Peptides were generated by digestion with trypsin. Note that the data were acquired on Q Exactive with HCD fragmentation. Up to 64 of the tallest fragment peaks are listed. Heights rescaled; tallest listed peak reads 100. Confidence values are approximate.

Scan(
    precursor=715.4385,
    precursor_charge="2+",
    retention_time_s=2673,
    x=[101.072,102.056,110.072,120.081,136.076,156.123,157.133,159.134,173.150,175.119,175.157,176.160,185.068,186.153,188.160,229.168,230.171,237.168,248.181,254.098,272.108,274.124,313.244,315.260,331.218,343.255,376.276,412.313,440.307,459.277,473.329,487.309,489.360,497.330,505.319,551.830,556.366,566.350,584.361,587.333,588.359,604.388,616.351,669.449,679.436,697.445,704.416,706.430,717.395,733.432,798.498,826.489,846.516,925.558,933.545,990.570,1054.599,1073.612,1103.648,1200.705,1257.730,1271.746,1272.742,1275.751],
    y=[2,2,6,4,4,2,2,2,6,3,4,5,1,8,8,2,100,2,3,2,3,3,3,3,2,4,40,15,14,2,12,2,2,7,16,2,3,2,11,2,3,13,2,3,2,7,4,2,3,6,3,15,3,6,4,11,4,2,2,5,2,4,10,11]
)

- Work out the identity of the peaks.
  * 376.276 = y1
* 505.319 = y2
* 604.388 = y3
* 733.432 = y4
* 846.516 = y5
* 933.545 = y6
* 990.570 = y7
* 1103.648 = y8
* 440.307 = b2
* 497.330 = b3
* 584.361 = b4
* 697.445 = b5
* 826.489 = b6
* 925.558 = b7
* 1054.599 = b8
* 487.309 = y2-18
* 566.350 = b4-18
* 679.436 = b5-18
* 412.313 = a2
* 556.366 = a4
* 669.449 = a5
* 798.498 = a6
* 706.430 = prec-18^2+
* 102.056 = E immonium
* 230.171 = intact tag

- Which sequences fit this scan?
  [+229.1629]-PIGSLEVEK[+229.1629] (0.99)

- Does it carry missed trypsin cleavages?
  The peptide contains none.

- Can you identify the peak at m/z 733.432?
  The ion y4 gives the peak at m/z 733.432; it corresponds to the last 4 residues (EVEK), charge 1+.

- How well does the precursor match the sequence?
  The m/z should be 715.4370 in theory, so the error is +2.1 ppm.

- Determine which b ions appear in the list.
  b2, b3, b4, b5, b6, b7 and b8.